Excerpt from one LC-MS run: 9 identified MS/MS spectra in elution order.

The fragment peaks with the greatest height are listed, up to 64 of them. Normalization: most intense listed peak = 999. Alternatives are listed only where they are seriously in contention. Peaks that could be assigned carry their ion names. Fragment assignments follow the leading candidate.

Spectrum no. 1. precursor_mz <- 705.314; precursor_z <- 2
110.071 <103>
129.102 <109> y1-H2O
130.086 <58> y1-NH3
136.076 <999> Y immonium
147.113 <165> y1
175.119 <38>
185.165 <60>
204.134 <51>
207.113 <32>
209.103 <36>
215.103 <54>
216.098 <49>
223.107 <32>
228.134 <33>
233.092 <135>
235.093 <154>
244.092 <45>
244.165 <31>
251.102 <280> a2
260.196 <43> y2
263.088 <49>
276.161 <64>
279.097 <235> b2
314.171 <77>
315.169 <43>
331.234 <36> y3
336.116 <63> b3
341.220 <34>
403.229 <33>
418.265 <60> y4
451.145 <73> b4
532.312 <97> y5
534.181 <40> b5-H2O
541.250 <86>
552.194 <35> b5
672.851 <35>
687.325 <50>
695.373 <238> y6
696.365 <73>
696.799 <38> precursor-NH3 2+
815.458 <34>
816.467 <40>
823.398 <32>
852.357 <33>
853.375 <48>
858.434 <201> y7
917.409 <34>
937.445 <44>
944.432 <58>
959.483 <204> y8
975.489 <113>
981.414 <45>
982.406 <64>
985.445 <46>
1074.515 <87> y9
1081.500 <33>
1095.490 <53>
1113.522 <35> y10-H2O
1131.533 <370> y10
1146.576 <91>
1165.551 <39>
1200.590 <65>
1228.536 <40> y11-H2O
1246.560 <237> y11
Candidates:
1) YDGDTYYNSALK [99%]
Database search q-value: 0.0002

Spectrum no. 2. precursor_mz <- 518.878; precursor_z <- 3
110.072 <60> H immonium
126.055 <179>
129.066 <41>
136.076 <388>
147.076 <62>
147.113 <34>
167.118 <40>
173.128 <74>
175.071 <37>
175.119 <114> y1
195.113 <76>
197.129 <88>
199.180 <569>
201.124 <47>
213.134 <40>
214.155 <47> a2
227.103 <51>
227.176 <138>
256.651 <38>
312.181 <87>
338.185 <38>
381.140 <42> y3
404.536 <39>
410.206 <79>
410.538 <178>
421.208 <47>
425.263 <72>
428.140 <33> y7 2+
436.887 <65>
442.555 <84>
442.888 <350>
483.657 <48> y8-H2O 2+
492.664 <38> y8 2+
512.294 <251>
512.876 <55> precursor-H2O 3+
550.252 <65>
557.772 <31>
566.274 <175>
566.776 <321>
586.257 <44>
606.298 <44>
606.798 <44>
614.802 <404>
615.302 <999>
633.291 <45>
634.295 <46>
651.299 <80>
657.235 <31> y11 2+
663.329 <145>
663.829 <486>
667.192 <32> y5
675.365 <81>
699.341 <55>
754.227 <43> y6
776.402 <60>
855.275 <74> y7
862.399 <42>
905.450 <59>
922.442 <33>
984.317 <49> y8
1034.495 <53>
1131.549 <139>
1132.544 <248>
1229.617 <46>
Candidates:
1) QIESIETSC[+45.9877]HGC[+45.9877]R [90%]
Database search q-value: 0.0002

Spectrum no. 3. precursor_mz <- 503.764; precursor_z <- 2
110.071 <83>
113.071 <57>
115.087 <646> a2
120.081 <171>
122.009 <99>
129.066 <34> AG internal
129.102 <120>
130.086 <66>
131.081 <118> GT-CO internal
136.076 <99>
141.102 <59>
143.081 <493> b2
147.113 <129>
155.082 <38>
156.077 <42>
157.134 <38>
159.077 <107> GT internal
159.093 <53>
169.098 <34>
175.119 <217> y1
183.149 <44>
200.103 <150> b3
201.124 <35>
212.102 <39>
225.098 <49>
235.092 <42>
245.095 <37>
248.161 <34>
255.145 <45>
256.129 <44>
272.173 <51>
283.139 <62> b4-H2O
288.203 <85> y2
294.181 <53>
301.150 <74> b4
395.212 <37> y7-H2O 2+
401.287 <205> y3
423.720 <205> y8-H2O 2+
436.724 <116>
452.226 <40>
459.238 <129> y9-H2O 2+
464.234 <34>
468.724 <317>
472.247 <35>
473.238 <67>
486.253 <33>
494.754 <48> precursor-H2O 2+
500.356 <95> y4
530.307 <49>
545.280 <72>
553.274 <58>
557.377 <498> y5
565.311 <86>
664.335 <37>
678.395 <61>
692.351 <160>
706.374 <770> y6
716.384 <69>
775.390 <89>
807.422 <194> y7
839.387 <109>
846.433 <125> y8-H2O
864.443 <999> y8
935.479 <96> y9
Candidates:
1) AAGTC[+45.9877]GVLLR [99%]
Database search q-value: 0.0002
Apparently also in the isolation window: HSSLAGC[+45.9877]QIINYR/3 at m/z 503.24, with b2 at 225.098 | y3 at 452.226 | b6 at 553.274 | y4 at 565.311 | y5 at 678.395

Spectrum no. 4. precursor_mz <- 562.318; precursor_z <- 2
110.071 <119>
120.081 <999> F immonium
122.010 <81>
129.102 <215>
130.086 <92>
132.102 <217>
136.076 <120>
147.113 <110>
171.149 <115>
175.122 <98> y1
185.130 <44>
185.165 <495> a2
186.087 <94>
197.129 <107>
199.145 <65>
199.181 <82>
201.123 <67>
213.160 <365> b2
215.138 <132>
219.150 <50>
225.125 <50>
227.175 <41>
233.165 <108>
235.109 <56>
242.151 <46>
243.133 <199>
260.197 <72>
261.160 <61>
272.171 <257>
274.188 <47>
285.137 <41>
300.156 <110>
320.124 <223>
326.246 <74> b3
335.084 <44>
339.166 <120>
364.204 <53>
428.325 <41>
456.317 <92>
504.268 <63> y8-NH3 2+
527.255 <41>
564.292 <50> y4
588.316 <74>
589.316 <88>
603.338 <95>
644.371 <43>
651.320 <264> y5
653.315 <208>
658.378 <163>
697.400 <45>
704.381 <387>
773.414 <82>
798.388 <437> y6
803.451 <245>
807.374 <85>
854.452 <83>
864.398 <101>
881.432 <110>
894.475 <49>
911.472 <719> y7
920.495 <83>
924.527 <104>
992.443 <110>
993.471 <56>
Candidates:
1) VILFSNQFR [98%]
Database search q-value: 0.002
Apparently also in the isolation window: KITISDC[+45.9877]GQL/2 at m/z 562.28, with y1 at 132.102 | b4 at 456.317 | b6 at 658.378 | b7 at 807.374 | b8 at 864.398

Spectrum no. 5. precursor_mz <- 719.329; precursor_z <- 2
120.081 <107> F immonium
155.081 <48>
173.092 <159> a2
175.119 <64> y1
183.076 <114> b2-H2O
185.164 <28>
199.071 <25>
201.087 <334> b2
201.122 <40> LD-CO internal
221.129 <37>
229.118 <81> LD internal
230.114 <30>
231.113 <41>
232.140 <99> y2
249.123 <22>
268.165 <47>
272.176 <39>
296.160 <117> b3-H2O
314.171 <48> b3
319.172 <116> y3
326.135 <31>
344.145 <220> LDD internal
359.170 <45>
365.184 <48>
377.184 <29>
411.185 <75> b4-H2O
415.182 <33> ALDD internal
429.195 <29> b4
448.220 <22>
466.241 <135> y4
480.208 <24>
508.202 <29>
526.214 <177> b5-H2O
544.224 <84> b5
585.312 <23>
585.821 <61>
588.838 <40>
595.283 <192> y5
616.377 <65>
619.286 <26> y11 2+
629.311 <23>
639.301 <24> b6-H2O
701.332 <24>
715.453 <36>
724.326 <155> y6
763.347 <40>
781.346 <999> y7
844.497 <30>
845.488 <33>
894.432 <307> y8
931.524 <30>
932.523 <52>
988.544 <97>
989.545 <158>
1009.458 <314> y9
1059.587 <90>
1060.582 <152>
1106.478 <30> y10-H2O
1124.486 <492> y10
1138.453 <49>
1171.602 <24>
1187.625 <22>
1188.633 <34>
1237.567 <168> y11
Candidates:
1) EALDDLGEEFSGR [99%]
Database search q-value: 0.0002

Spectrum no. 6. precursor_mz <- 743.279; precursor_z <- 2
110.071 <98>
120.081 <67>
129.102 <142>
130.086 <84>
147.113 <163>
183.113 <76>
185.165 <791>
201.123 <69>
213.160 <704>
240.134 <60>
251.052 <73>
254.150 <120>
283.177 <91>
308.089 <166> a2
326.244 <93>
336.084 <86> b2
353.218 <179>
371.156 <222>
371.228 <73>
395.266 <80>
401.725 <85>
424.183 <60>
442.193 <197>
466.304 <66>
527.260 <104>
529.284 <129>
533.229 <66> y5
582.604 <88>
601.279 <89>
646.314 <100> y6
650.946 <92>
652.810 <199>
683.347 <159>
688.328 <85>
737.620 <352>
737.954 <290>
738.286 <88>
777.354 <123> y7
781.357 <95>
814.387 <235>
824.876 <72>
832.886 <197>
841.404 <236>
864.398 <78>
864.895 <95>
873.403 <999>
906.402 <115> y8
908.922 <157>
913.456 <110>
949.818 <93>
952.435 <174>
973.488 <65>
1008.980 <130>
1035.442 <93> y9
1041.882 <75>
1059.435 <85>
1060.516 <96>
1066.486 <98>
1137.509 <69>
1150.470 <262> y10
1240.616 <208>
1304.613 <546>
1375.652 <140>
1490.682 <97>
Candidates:
1) C[+45.9877]WDEEMLDDAGR [90%]
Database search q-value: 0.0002

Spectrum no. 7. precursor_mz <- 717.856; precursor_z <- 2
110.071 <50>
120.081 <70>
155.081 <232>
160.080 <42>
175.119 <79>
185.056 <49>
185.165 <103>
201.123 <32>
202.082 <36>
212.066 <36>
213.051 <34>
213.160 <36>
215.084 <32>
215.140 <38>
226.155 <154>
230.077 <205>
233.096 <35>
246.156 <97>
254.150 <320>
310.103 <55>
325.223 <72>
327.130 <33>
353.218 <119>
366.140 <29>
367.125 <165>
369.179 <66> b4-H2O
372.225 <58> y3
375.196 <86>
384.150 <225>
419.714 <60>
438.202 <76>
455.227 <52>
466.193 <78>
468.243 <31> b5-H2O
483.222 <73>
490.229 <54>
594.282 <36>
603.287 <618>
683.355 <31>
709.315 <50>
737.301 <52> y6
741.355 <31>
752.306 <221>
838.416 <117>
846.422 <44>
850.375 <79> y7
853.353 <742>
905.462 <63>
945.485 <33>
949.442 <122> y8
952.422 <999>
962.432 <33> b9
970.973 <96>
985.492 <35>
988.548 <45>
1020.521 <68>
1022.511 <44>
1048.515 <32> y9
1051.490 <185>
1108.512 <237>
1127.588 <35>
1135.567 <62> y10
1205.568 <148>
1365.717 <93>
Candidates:
1) ADISVVIC[+45.9877]DTPQK [90%]
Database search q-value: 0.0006

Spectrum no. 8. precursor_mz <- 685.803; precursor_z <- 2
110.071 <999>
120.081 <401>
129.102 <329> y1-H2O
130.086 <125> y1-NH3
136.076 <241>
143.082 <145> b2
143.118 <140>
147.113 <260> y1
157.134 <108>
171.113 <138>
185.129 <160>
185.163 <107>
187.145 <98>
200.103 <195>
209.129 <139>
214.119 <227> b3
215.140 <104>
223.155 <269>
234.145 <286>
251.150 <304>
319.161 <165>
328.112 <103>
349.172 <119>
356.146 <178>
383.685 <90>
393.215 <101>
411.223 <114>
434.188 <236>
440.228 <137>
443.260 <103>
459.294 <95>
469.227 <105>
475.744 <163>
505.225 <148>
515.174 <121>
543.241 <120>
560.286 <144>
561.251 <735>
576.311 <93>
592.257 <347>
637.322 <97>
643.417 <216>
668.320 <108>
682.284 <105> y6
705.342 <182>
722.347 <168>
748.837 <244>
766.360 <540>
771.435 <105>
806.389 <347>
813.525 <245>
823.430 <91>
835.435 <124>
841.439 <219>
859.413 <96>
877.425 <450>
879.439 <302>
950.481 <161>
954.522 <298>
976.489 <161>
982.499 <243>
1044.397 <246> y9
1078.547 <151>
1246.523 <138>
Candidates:
1) AAALC[+45.9877]NVC[+45.9877]ELSGK [90%]
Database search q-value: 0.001

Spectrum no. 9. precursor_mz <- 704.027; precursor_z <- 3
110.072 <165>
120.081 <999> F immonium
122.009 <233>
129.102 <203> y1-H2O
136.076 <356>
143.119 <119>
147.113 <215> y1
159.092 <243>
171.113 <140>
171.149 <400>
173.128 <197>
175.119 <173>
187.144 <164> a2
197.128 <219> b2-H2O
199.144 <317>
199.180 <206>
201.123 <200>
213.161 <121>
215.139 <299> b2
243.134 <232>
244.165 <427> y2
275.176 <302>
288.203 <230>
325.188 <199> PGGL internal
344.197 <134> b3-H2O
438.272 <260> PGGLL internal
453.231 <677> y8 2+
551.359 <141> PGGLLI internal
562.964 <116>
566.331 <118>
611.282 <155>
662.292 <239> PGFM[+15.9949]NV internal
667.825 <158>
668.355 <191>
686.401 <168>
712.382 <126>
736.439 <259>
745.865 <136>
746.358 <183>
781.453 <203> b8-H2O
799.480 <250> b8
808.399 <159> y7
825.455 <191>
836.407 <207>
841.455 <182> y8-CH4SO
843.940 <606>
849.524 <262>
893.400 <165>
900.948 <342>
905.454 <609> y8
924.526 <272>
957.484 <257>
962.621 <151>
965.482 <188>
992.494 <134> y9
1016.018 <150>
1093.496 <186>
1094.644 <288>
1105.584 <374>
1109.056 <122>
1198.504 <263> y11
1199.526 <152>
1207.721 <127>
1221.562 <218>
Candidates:
1) LTFPGGLLIGC[+45.9877]SPGFM[+15.9949]NVPK [90%]
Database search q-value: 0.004

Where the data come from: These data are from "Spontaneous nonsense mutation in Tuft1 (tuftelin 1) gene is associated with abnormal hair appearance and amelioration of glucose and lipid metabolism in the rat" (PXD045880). Species sampled: Rattus norvegicus. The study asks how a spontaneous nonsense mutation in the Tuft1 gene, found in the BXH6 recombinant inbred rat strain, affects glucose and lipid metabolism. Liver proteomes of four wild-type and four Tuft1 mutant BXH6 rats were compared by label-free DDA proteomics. Sample conditions: strain: BXH6 recombinant inbred; material: liver; genotype: Tuft1 nonsense mutant. Proteolysis: trypsin. The peptide ions were fragmented by HCD; the mass spectrometer was Orbitrap Exploris 480.